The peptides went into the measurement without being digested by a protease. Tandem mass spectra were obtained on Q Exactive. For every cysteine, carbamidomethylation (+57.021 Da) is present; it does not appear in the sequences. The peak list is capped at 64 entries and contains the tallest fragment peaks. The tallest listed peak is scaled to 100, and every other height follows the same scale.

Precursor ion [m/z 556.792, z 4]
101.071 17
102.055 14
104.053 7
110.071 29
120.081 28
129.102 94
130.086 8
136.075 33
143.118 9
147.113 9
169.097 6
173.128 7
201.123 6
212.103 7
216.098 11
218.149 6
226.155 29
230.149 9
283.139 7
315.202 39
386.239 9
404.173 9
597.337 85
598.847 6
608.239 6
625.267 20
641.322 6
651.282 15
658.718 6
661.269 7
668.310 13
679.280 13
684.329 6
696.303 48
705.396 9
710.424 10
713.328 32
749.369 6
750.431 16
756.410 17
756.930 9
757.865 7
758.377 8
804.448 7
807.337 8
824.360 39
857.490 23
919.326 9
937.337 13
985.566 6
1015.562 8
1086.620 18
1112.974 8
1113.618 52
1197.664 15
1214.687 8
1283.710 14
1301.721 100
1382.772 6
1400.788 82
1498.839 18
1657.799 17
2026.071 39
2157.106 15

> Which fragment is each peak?
218.15 (y2+ +KA), 315.20 (y3+ +P), 386.24 (y4+ +A), 597.34 (y6+ +PN), 710.42 (y7+ +L), 857.49 (y8+ +F), 985.57 (y9+ +K), 1086.62 (y10+ +T), 1214.69 (y11+ +Q), 1301.72 (y12+ +S), 1400.79 (y13+ +V), 216.10 (b2+ +SQ), 625.27 (b6+), 696.30 (b7+ +A), 824.36 (b8+ +Q), 684.33 (b13++), 757.87 (b14++ +F), 201.12 (y2-NH3+), 1197.66 (y11-NH3+), 598.85 (y11-H2O++), 1283.71 (y12-H2O+), 1382.77 (y13-H2O+), 756.41 (y14-NH3++), 608.24 (b6-NH3+), 679.28 (b7-NH3+), 807.34 (b8-NH3+), 404.17 (b8-NH3++), 668.31 (a7+), 169.10 (int. AP), 212.10 (int. PN), 226.16 (int. PK), 230.15 (int. TK), 283.14 (int. PNA), 101.07 (immonium Q), 110.07 (immonium H), 120.08 (immonium F)

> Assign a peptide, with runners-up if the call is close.
SQHTGNAQVSQTKFLPNAPKA
Estimated probability: 99%

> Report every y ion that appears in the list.
y2, y3, y4, y6, y7, y8, y9, y10, y11, y12 and y13.

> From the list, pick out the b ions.
b2, b6, b7, b8, b13 and b14.

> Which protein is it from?
ATP-dependent RNA helicase DDX1 (Ddx1, Q91VR5), residues 269 to 289.

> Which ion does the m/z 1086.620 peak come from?
The m/z 1086.620 peak is y10+, meaning the last 10 residues (TKFLPNAPKA), charge 1+.